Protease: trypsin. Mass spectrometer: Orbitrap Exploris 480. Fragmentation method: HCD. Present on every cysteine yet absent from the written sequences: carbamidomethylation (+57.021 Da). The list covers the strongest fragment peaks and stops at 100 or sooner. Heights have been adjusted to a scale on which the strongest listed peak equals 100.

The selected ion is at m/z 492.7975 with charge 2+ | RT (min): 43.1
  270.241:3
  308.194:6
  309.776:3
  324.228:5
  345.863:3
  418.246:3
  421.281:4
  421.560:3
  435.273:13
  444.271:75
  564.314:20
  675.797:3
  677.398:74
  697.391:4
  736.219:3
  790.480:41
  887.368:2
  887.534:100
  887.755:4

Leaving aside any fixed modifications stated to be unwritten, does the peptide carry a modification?
Modifications to report: none.

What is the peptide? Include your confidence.
PPILEFLR
Confidence in the match: 99%
Next best: nothing close

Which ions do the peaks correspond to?
435.27 -> y3+, 564.31 -> y4+, 677.40 -> y5+, 790.48 -> y6+, 887.53 -> y7+, 444.27 -> y7++, 308.19 -> b3+, 421.28 -> b4+, 697.39 -> b6+, 418.25 -> y3-NH3+, 324.23 -> internal-PIL